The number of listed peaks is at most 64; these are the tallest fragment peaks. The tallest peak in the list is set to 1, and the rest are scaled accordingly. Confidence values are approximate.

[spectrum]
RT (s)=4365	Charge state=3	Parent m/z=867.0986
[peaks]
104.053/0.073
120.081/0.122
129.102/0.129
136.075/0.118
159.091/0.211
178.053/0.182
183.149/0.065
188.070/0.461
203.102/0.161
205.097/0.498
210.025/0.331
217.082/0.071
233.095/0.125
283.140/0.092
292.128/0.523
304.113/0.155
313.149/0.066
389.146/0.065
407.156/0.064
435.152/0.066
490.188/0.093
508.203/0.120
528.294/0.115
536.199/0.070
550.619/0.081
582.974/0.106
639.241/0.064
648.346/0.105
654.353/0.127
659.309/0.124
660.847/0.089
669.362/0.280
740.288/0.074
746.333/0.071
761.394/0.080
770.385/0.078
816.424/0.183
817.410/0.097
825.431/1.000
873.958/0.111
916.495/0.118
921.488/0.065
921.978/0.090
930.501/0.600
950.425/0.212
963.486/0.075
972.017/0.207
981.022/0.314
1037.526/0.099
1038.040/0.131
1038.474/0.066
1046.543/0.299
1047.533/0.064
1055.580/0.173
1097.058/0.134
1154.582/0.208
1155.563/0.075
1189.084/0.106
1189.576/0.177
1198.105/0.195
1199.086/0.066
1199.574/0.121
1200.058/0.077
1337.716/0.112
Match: RPSEKESKLPANPSQPITMTDSW
Certainty: 99%
Mods: none | Chemical formula: C112H179N31O38S | Theoretical neutral mass: 2598.2748 Da | Error: -0.3 ppm | Backbone bonds with an ion: 11 of 22 | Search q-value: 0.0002 | Protein: Breakpoint cluster region protein (BCR, P11274) | Protein positions: 1213-1235 | Residues the ladder does not order: R1-L9, P10-N12, P13-S14
Annotated peaks: 104.053: M immonium, 159.091: W immonium, 205.097: y1, 217.082: internal SE, 233.095: internal TM, 283.140: internal PAN, 292.128: y2, 304.113: internal TDS, 313.149: internal PSQ, 389.146: y3-H2O, 407.156: y3, 435.152: internal MTDS, 490.188: y4-H2O, 508.203: y4, 528.294: b9 2+, 639.241: y5, 659.309: internal PITMTD, 660.847: b12-NH3 2+, 669.362: b12 2+, 740.288: y6, 761.394: b14 2+, 816.424: b15-H2O 2+, 825.431: b15 2+, 873.958: b16 2+, 921.488: b17-H2O 2+, 921.978: b17-NH3 2+, 930.501: b17 2+, 950.425: y8, 972.017: b18-H2O 2+, 981.022: b18 2+, 1037.526: b19-H2O 2+, 1038.040: b19-NH3 2+, 1046.543: b19 2+, 1055.580: b9, 1097.058: b20 2+, 1154.582: b21 2+, 1189.084: b22-H2O 2+, 1189.576: b22-NH3 2+, 1198.105: b22 2+, 1337.716: b12

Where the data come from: Taxonomy: Homo sapiens. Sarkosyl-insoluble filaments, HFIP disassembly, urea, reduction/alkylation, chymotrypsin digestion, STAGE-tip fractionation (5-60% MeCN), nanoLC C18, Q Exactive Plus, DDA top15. Sample details: material: prefrontal cortex, sarkosyl-insoluble filament extract; clinical group: FTLD-TDP type C; extract: sarkosyl-insoluble, chymotrypsin digest; fraction: 4. Enzyme: chymotrypsin. The mass spectrometer used was Q Exactive Plus, with HCD as the fragmentation method.